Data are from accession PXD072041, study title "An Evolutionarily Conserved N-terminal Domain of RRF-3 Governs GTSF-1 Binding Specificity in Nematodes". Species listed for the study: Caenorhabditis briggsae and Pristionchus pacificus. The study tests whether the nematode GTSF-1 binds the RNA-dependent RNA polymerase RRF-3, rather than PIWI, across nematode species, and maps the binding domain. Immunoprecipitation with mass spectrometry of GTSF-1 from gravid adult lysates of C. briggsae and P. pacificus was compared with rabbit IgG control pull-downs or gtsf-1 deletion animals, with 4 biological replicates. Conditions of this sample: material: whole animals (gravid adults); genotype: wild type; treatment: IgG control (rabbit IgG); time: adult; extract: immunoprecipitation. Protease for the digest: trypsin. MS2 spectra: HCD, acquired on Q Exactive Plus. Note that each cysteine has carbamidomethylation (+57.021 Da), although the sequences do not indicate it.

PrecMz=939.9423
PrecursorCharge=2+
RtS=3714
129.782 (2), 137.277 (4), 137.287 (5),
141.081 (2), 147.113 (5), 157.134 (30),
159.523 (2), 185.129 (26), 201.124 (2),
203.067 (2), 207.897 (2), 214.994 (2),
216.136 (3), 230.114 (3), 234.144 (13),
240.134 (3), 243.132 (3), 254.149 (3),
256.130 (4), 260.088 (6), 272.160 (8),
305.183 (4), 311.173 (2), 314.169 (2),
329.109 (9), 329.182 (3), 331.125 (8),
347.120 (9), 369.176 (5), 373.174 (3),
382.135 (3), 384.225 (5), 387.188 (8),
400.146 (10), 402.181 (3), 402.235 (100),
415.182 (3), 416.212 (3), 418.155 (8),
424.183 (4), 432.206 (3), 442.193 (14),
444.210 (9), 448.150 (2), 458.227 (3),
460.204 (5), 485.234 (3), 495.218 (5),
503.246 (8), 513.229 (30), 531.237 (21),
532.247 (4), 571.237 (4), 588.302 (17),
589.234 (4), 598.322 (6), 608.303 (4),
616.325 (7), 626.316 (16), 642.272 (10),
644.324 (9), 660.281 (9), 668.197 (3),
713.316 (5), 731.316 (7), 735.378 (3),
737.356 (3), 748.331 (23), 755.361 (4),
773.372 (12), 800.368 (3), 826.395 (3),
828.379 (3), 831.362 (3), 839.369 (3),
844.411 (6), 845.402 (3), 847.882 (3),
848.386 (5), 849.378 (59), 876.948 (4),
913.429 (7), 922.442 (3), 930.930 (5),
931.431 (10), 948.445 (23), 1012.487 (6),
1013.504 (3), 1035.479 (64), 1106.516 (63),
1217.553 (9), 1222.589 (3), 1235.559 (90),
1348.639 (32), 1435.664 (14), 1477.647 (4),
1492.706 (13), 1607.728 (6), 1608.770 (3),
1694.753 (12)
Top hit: AISDGSIEASVTCGEPASK
Probability correct: 99%
PTMs: only the fixed ones; Molecular formula: C76H127N21O32S; Matched intensity: 81%; Bond coverage: 16 of 18; Organism: Pristionchus pacificus; Measured neutral mass: 1877.870 Da
Labelled peaks: y1 = 147.11, a2 = 157.13, b2 = 185.13, internal IS = 201.12, internal SD = 203.07, y2-H2O = 216.14, y2 = 234.14, internal IE = 243.13, b3-H2O = 254.15, internal PAS = 256.13, internal SDG = 260.09, b3 = 272.16, y3 = 305.18, internal IEA = 314.17, internal SDGS = 347.12, b4-H2O = 369.18, internal ISDG = 373.17, y4-H2O = 384.23, b4 = 387.19, y4 = 402.24, a5 = 416.21, b5 = 444.21, internal TCGE = 448.15, a6 = 503.25, b6-H2O = 513.23, b6 = 531.24, y6 = 588.30, b7-H2O = 626.32, b7 = 644.32, y7 = 748.33, b8-H2O = 755.36, b8 = 773.37, b9-H2O = 826.40, y8-H2O = 831.36, y17-NH3(2+) = 839.37, b9 = 844.41, y17(2+) = 847.88, y17(2+)+i = 848.39, y8 = 849.38, b10-H2O = 913.43, prec-H2O(2+) = 930.93, b10 = 931.43, y9 = 948.45, b11-H2O = 1012.49, y10 = 1035.48, y11 = 1106.52, y12-H2O = 1217.55, y12 = 1235.56, y13 = 1348.64, y14 = 1435.66, b15 = 1477.65, y15 = 1492.71, y16 = 1607.73, y17 = 1694.75